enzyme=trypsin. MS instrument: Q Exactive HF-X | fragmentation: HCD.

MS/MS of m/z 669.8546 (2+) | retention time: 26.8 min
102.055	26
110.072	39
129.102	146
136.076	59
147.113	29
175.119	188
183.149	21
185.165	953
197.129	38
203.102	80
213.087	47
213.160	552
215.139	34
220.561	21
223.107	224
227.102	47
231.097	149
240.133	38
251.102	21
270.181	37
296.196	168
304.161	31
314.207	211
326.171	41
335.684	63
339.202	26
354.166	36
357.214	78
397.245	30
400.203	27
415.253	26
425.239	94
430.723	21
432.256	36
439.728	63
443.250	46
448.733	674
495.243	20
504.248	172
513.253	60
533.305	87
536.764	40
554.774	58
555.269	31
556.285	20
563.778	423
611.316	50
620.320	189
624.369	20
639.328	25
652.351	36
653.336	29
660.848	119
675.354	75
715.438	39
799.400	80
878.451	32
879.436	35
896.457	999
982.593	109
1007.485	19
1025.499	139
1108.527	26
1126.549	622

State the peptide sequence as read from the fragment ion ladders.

Taking the precursor at m/z 669.8546 with its charge of 2+, we get a neutral mass of 1337.695 Da.

Take water plus a proton (19.018) as the start and read the y series from the C-terminus:
y1 175.119: +156.101 = R
y2 304.161: +129.042 = E
y3 432.256: +128.095 = K
y4 533.305: +101.049 = T
y6 799.400: +266.095 = a gap that could be E + H
y7 896.457: +97.057 = P
y8 1025.499: +129.042 = E
y9 1126.549: +101.050 = T
MH+ minus the last y ion: 212.15 = a gap that could be L/I + V

b ladder, starting at 1.007 for a proton, read from the N-terminus:
b2 213.160: +212.153 = a gap that could be L/I + V
b3 314.207: +101.047 = T
b4 443.250: +129.043 = E

Partial sequence: (212.153 Da)TEP(266.095 Da)TKER.

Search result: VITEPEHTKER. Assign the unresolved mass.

- VI: calculated 212.152, observed 212.153
- EH: calculated 266.102, observed 266.095
The whole peptide comes to 1337.694 Da, against 1337.695 measured.

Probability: 0.99
What each peak is:
102.055	immonium E
110.072	immonium H
175.119	y1
185.165	a2
197.129	int. IT-H2O
203.102	int. TE-CO
213.087	int. TE-H2O
213.160	b2
215.139	int. IT
227.102	int. EP
231.097	int. TE
296.196	b3-H2O
304.161	y2
314.207	b3
335.684	y5++
400.203	y6++
415.253	a4
425.239	b4-H2O
432.256	y3
439.728	y7-H2O++
443.250	b4
448.733	y7++
504.248	y8-H2O++
513.253	y8++
533.305	y4
554.774	y9-H2O++
555.269	y9-NH3++
563.778	y9++
611.316	y10-H2O++
620.320	y10++
652.351	y5-H2O
653.336	y5-NH3
660.848	p-H2O++
799.400	y6
878.451	y7-H2O
879.436	y7-NH3
896.457	y7
1007.485	y8-H2O
1025.499	y8
1108.527	y9-H2O
1126.549	y9